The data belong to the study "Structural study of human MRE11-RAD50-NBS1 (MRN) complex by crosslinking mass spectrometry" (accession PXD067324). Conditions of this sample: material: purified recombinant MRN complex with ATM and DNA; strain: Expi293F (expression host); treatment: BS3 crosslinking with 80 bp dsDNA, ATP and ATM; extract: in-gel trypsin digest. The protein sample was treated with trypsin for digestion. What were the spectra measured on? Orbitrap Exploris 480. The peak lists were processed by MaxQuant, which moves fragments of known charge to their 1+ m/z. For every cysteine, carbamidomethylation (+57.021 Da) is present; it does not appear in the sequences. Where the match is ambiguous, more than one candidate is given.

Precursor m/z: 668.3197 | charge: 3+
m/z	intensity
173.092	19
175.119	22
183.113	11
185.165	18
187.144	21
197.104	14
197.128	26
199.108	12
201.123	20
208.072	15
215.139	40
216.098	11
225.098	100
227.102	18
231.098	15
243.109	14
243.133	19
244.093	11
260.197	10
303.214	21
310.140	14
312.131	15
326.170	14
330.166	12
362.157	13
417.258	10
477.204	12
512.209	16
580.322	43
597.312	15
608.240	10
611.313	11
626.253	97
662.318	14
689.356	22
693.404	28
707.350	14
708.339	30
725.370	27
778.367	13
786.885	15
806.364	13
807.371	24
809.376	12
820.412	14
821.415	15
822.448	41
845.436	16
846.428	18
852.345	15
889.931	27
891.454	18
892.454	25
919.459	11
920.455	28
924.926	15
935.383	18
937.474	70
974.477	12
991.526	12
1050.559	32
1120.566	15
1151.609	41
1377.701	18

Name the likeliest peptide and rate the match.
SHSAENPETLDEIYNRK - 0.99

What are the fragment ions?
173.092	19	?
175.119	22	?
183.113	11	?
185.165	18	?
187.144	21	int TL-CO
197.104	14	a2
197.128	26	int TL-H2O
199.108	12	int PE-CO
201.123	20	?
208.072	15	?
215.139	40	int TL
216.098	11	int EN-CO
225.098	100	b2
227.102	18	int PE
231.098	15	int ET
243.109	14	?
243.133	19	int EI
244.093	11	int EN
260.197	10	?
303.214	21	y2
310.140	14	?
312.131	15	b3
326.170	14	?
330.166	12	int TLD
362.157	13	b7 2+
417.258	10	y3
477.204	12	b9 2+
512.209	16	b5
580.322	43	y4
597.312	15	?
608.240	10	b6-H2O
611.313	11	?
626.253	97	b6
662.318	14	parent-H2O 3+
689.356	22	y11 2+
693.404	28	y5
707.350	14	?
708.339	30	?
725.370	27	?
778.367	13	?
786.885	15	?
806.364	13	?
807.371	24	?
809.376	12	?
820.412	14	?
821.415	15	?
822.448	41	y6
845.436	16	?
846.428	18	?
852.345	15	b8
889.931	27	y15 2+
891.454	18	?
892.454	25	?
919.459	11	y7-H2O
920.455	28	y7-NH3
924.926	15	?
935.383	18	b9-H2O
937.474	70	y7
974.477	12	?
991.526	12	?
1050.559	32	y8
1120.566	15	?
1151.609	41	y9
1377.701	18	y11

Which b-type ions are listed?
b2, b3, b5, b6, b7, b8 and b9.

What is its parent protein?
Serine-protein kinase ATM (ATM, Q13315), residues 1135 to 1151.